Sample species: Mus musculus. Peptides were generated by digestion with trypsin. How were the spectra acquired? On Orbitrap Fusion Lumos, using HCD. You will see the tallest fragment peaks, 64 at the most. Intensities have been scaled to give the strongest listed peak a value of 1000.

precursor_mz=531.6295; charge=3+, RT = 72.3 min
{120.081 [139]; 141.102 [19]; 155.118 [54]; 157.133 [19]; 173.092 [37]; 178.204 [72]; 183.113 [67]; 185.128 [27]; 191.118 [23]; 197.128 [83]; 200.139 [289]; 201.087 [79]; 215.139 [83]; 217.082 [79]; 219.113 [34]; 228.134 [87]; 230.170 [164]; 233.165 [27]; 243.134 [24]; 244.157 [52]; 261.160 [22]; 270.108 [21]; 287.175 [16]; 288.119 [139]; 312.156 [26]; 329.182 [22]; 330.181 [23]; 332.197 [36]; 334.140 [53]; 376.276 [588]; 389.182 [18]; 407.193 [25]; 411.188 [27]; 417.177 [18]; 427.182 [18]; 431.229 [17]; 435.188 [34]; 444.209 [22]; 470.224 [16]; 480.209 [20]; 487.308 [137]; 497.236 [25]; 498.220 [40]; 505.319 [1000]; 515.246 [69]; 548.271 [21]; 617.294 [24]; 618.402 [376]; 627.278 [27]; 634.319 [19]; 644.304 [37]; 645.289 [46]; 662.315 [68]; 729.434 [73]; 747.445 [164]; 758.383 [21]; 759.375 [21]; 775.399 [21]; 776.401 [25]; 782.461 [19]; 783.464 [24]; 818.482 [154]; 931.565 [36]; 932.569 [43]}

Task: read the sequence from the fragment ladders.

The neutral mass is 1591.867 Da for the 3+ precursor at m/z 531.6295.

The y series is read from the C-terminus and starts from water plus a proton (19.018):
y1 376.276: +357.258 = K(+229.16)
y2 505.319: +129.043 = E
y3 618.402: +113.083 = L/I
y4 747.445: +129.043 = E
y5 818.482: +71.037 = A
y6 931.565: +113.083 = L/I
MH+ minus the last y ion: 661.31 = a gap, not read here

The b-ion series, read from the N-terminus, with a start of 1.007 (one proton):
b2 228.134: +227.127 = perhaps A + R, or L/I + N, or Q + V (order unknown)
b3 329.182: +101.048 = T
b4 444.209: +115.027 = D
b5 515.246: +71.037 = A
b6 662.315: +147.069 = F
b7 775.399: +113.084 = L/I

That gives <gap 227.127>TDAFLAELEK[+229.1629]; these steps do not settle the rest. Mass does not tell L from I, so L stands for either.

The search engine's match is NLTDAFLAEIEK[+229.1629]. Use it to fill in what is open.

227.127: NL, 227.127 by calculation
Calculated mass 1591.866 Da; observed 1591.867 Da.

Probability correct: 0.99
Peak labels:
* 376.276 = y1
* 505.319 = y2
* 618.402 = y3
* 747.445 = y4
* 818.482 = y5
* 931.565 = y6
* 228.134 = b2
* 329.182 = b3
* 444.209 = b4
* 515.246 = b5
* 662.315 = b6
* 775.399 = b7
* 487.308 = y2-H2O
* 244.157 = y2-H2O++
* 729.434 = y4-H2O
* 312.156 = b3-NH3
* 427.182 = b4-NH3
* 497.236 = b5-H2O
* 498.220 = b5-NH3
* 644.304 = b6-H2O
* 645.289 = b6-NH3
* 200.139 = a2
* 634.319 = a6
* 157.133 = LA-CO internal
* 173.092 = AE-CO internal
* 185.128 = LA internal
* 191.118 = AF-CO internal
* 197.128 = LT-H2O internal
* 201.087 = AE internal
* 215.139 = LT internal
* 217.082 = TD internal
* 219.113 = AF internal
* 233.165 = FL-CO internal
* 243.134 = EI internal
* 261.160 = FL internal
* 270.108 = TDA-H2O internal
* 288.119 = TDA internal
* 332.197 = AFL internal
* 334.140 = DAF internal
* 435.188 = TDAF internal
* 120.081 = immonium F
* 230.170 = cleaved tag